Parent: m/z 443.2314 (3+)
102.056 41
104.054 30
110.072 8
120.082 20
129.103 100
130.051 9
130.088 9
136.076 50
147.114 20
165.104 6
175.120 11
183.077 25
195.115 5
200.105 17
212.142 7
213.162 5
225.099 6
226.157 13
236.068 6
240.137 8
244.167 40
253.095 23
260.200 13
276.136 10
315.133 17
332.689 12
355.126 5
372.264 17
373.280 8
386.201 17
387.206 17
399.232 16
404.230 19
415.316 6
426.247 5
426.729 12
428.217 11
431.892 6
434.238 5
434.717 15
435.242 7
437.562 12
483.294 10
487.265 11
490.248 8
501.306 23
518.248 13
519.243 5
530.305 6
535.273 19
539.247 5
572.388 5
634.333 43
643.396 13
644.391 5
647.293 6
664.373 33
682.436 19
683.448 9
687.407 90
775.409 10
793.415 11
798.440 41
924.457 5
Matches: {"KFQMEYEKPK": "99%"}
Mods: none
Chemical formula: C61H94N14O17S
Mass error: +6.1 ppm
Matched intensity: 48%
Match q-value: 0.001
Source protein: methylmalonyl-CoA mutase (SAMN02745219_00420, A0A1M6BJS7)
Residues: 467-476
Neutral mass: 1326.672 Da
Explained peaks: 102.056: E immonium; 104.054: M immonium; 120.082: F immonium; 129.103: y(1)-H2O+; 130.088: y(1)-NH3+; 136.076: Y immonium; 147.114: y(1)+; 226.157: y(2)-H2O+; 244.167: y(2)+; 332.689: y(5)++; 372.264: y(3)+; 387.206: b(3)-NH3+; 404.230: b(3)+; 483.294: y(4)-H2O+; 501.306: y(4)+; 518.248: b(4)-NH3+; 535.273: b(4)+; 647.293: b(5)-NH3+; 664.373: y(5)+; 775.409: y(6)-H2O+; 793.415: y(6)+; 924.457: y(7)+

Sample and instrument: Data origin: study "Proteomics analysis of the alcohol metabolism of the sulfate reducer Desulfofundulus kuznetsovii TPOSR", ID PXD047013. Origin (species): Desulfofundulus sp. TPOSR. Recorded for this sample: strain: TPOSR (DSM 110707); genome: GCF_011393055.1; material: cells; treatment: methanol (20 mM) as electron donor; time: mid-exponential phase. Peptides were generated by digestion with trypsin. Fragmentation by HCD; spectra measured on Orbitrap Exploris 480.